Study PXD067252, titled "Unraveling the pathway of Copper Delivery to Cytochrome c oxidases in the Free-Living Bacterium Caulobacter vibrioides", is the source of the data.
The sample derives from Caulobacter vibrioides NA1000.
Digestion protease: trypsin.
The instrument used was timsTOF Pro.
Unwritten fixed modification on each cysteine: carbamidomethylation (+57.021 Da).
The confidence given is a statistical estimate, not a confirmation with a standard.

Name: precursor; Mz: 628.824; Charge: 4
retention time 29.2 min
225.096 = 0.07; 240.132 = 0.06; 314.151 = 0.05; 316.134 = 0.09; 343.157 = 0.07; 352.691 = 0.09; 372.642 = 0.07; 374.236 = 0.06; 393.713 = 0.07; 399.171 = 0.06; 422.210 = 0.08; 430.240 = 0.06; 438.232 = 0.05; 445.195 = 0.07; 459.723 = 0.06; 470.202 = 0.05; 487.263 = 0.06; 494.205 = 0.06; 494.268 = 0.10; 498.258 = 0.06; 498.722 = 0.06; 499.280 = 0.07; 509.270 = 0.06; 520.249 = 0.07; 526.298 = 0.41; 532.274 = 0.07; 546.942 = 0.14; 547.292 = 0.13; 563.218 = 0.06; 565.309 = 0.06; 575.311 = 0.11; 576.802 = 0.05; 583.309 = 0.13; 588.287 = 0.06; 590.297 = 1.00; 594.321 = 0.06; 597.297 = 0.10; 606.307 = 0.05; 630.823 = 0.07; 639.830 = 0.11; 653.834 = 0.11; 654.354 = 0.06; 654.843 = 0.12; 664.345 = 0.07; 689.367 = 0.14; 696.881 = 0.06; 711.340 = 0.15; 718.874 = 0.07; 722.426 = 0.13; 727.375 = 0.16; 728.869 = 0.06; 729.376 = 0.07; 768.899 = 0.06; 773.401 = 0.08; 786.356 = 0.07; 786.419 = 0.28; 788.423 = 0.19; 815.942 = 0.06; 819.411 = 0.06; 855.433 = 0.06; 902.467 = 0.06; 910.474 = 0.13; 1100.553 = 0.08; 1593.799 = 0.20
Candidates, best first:
1) VVSHAAHAHEPGLFTTAPVPAM(ox)QK (99%)
Modifications: oxidation on M22 | Theoretical neutral mass: 2511.2693 Da | Share of listed intensity explained: 50% | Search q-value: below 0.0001 | Taxon: Caulobacter vibrioides
Fragment ions: 590.297: y5, 526.298: y5-CH4SO, 786.419: y7, 727.375: b14^2, 689.367: y6, 547.292: b6-H2O, 910.474: b9, 653.834: b13^2, 597.297: b12^2, 494.268: b5, 316.134: int(PAM(ox)), 422.210: y3, 773.401: b8, 393.713: y7^2, 729.376: y14-NH3^2 M+1, 225.096: int(SH), 520.249: b10^2, 819.411: b16-H2O^2, 728.869: y14-NH3^2, 588.287: b12-H2O^2, 768.899: b15-H2O^2, 565.309: b6